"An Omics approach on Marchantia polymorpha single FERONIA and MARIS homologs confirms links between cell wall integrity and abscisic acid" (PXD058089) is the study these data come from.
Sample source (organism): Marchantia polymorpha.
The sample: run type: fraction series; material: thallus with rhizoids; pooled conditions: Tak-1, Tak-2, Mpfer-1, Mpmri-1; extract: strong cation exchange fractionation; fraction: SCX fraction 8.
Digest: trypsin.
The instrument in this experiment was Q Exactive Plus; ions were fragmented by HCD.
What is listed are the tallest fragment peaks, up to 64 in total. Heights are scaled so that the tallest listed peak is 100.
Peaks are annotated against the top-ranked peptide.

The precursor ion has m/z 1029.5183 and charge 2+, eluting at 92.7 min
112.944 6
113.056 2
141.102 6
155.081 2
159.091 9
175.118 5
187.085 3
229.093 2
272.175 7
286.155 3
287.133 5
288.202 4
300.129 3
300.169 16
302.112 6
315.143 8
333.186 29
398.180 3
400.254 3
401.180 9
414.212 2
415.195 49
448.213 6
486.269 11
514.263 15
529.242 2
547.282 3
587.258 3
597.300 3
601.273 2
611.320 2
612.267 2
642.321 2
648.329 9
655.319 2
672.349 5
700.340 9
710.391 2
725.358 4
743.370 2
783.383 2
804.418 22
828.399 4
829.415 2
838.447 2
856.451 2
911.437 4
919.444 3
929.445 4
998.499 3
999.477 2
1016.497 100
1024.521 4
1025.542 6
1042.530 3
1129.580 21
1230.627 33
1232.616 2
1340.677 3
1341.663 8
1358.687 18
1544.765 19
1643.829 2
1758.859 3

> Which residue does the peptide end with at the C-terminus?
Arginine [R].

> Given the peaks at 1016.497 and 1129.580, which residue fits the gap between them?
The residue mass of leucine or isoleucine (L/I) is 113.084, which matches the gap of 113.083.

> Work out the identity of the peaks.
175.12 [y1], 333.19 [y3], 448.21 [y4], 547.28 [y5], 648.33 [y6], 804.42 [y8], 919.44 [y9], 1016.50 [y10], 1129.58 [y11], 1230.63 [y12], 1358.69 [y13], 1544.77 [y14], 1643.83 [y15], 1758.86 [y16], 300.17 [b2], 415.20 [b3], 514.26 [b4], 700.34 [b5], 828.40 [b6], 929.45 [b7], 1042.53 [b8], 999.48 [y10-NH3], 1340.68 [y13-H2O], 1341.66 [y13-NH3], 911.44 [b7-H2O], 1024.52 [b8-H2O], 272.18 [a2], 486.27 [a4], 672.35 [a5], 286.16 [internal VW], 302.11 [internal WD], 315.14 [internal WQ], 401.18 [internal WDV], 414.21 [internal VWQ], 529.24 [internal DVWQ], 587.26 [internal WDVW], 159.09 [imm. W]

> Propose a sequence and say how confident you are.
LWDVWQTLPDGVTVDGTR
Confidence: high, 99%

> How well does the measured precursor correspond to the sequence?
Computed m/z 1029.5182, giving +0.1 ppm error.

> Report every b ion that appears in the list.
b2, b3, b4, b5, b6, b7 and b8.